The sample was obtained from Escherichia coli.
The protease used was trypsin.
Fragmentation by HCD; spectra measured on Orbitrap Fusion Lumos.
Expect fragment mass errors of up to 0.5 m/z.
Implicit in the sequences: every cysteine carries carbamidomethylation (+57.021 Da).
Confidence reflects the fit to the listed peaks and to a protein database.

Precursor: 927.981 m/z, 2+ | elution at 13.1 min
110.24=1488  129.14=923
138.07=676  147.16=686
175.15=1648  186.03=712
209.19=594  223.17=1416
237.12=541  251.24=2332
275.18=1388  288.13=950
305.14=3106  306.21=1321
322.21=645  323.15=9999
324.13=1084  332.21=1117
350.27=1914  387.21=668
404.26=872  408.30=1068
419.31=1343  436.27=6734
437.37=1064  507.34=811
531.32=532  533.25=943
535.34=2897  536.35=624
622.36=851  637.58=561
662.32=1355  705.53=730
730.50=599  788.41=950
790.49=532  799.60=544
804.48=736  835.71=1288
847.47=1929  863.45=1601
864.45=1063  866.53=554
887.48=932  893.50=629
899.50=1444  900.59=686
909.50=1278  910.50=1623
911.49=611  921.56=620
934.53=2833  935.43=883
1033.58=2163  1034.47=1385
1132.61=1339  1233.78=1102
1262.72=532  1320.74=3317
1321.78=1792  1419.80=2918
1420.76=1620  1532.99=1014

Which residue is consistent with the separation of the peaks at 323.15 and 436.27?
Measured gap 113.12 versus residue mass 113.08: a match to leucine or isoleucine (L/I).

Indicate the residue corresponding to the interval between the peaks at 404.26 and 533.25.
The difference is 128.99, which corresponds to glutamate (E), residue mass 129.04.

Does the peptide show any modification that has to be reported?
Modifications to report: none.

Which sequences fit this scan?
NAHLVSTVVSGKEEEGAK (confident)

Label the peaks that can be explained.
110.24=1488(immonium H)  129.14=923(y1-H2O)
138.07=676(?)  147.16=686(y1)
175.15=1648(?)  186.03=712(b2)
209.19=594(?)  223.17=1416(?)
237.12=541(?)  251.24=2332(?)
275.18=1388(y3)  288.13=950(?)
305.14=3106(b3-H2O)  306.21=1321(?)
322.21=645(?)  323.15=9999(b3)
324.13=1084(?)  332.21=1117(?)
350.27=1914(?)  387.21=668(y4-NH3)
404.26=872(y4)  408.30=1068(a4)
419.31=1343(b4-NH3)  436.27=6734(b4)
437.37=1064(b4 isotope)  507.34=811(a5)
531.32=532(?)  533.25=943(y5)
535.34=2897(b5)  536.35=624(b5 isotope)
622.36=851(b6)  637.58=561(?)
662.32=1355(y6)  705.53=730(b7-H2O)
730.50=599(?)  788.41=950(?)
790.49=532(y7)  799.60=544(?)
804.48=736(b8-H2O)  835.71=1288(y16^2+)
847.47=1929(y8)  863.45=1601(?)
864.45=1063(?)  866.53=554(?)
887.48=932(?)  893.50=629(a9)
899.50=1444(?)  900.59=686(?)
909.50=1278(?)  910.50=1623(?)
911.49=611(?)  921.56=620(b9)
934.53=2833(y9)  935.43=883(y9 isotope)
1033.58=2163(y10)  1034.47=1385(y10 isotope)
1132.61=1339(y11)  1233.78=1102(y12)
1262.72=532(?)  1320.74=3317(y13)
1321.78=1792(y13 isotope)  1419.80=2918(y14)
1420.76=1620(y14 isotope)  1532.99=1014(y15)

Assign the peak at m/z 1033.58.
The m/z 1033.58 peak is y10, meaning the last 10 residues (VSGKEEEGAK), charge 1+.

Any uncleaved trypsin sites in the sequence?
1, C-terminal to K12.